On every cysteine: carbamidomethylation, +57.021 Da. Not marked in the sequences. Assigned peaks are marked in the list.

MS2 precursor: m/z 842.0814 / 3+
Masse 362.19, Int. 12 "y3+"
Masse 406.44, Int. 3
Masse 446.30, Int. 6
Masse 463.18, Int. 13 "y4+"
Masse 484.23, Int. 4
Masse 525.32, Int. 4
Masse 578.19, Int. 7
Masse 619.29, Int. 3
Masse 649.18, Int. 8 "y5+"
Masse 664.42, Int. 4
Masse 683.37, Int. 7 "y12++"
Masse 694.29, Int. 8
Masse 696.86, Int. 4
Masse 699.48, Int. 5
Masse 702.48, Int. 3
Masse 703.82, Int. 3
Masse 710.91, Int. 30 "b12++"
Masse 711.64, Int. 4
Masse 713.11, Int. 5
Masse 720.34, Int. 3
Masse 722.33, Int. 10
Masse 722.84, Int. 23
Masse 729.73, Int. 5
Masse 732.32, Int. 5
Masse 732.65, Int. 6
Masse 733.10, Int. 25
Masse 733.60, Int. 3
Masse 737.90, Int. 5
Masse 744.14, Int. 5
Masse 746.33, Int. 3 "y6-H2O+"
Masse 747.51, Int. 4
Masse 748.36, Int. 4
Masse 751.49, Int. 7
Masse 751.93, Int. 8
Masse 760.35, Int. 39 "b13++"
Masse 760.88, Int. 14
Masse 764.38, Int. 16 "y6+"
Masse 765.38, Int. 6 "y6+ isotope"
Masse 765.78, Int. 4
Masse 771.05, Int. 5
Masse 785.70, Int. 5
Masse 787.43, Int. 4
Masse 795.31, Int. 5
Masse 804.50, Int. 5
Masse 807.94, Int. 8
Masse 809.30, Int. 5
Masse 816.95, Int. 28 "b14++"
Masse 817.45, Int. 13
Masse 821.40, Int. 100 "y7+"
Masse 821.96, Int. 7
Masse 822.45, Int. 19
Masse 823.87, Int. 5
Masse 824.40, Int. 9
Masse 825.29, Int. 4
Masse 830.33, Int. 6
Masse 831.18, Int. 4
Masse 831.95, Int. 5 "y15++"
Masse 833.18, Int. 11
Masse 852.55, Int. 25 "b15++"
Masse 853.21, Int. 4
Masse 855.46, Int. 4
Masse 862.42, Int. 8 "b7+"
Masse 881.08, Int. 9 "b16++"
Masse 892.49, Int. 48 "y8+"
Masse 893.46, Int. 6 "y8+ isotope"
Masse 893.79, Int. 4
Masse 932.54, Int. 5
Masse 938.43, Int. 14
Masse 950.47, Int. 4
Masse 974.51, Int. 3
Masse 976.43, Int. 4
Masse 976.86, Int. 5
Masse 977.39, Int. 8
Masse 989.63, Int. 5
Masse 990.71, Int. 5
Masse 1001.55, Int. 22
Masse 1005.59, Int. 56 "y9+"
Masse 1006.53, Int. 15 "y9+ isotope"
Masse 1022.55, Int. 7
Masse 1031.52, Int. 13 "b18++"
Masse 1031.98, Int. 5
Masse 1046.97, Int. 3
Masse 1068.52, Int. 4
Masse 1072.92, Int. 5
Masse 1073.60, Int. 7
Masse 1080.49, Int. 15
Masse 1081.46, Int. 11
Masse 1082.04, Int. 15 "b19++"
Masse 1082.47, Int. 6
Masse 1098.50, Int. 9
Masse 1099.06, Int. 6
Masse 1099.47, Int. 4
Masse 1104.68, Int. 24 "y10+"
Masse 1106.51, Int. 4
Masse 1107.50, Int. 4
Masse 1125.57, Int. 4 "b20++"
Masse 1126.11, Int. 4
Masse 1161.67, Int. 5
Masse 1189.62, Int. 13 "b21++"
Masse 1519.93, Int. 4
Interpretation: YRPSQETPISNFVLAGDWTSQK
Probability correct: 0.99
Modifications: none
Elemental formula: C113H170N30O36
Theoretical neutral mass: 2523.2394 Da
Mass error: -6.7 ppm
Intensity explained: 50%
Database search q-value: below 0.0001
Precursor neutral mass: 2523.222 Da
Residues the ladder does not order: Y1-T7, P8-S10, N11-F12

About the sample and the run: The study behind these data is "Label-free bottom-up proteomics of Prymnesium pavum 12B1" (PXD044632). The sample was taken from Prymnesium parvum. Conditions of this sample: strain: 12B1; material: lyophilized cell pellet; extract: tryptic peptides (urea/SDS lysate). The enzyme used for digestion was trypsin. Measured on Orbitrap Fusion (CID). Fragment masses are of low resolution, good to about 0.5 m/z.